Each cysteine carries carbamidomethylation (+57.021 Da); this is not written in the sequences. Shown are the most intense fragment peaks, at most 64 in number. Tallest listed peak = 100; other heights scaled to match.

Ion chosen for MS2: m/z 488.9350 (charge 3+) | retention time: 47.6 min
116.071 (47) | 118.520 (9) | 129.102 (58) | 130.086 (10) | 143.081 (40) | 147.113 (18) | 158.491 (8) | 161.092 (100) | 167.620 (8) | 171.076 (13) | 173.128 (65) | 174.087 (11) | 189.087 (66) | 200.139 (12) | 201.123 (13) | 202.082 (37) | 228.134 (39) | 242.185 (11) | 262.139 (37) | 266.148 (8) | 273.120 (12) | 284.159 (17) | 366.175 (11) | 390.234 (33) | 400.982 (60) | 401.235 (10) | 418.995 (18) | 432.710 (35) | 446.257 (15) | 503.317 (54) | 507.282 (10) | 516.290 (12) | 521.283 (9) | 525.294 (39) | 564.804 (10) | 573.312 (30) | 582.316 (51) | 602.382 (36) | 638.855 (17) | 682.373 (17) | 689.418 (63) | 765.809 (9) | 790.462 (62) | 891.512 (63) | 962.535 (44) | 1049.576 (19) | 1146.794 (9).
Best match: TSINSATTSVIKDK
ID confidence: firm, 99%
PTMs: none | Elemental formula: C61H109N17O24 | Theoretical neutral mass: 1463.7831 Da | Precursor error: +0.0 ppm | Intensity explained: 79% | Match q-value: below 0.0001 | Species: Bacillus subtilis | Precursor neutral mass: 1463.783 Da | Stretches of unproven order: none
Peak labels:
161.092 a2
189.087 b2
173.128 int SI-CO
891.512 y8
689.418 y6
790.462 y7
129.102 y1-H2O
503.317 y4
582.316 y11++
962.535 y9
228.134 int IN
525.294 y10++
202.082 int NS
262.139 y2
602.382 y5
390.234 y3
573.312 y11-H2O++
1049.576 y10
147.113 y1
682.373 y13++
284.159 b3-H2O
638.855 y12++
446.257 y8++
171.076 b2-H2O
201.123 int SI
200.139 int IN-CO
516.290 y10-H2O++
273.120 int NSA
242.185 int IK
174.087 int NS-CO
130.086 y1-NH3
401.235 int TSVI

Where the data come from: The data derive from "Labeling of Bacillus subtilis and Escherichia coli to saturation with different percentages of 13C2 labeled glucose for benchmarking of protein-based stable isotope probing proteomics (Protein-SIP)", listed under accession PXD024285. Organisms in this study: Escherichia coli and Bacillus subtilis subsp. subtilis 6051-HGW. Protein cleavage by trypsin. Run on Q Exactive Plus, fragmented with HCD.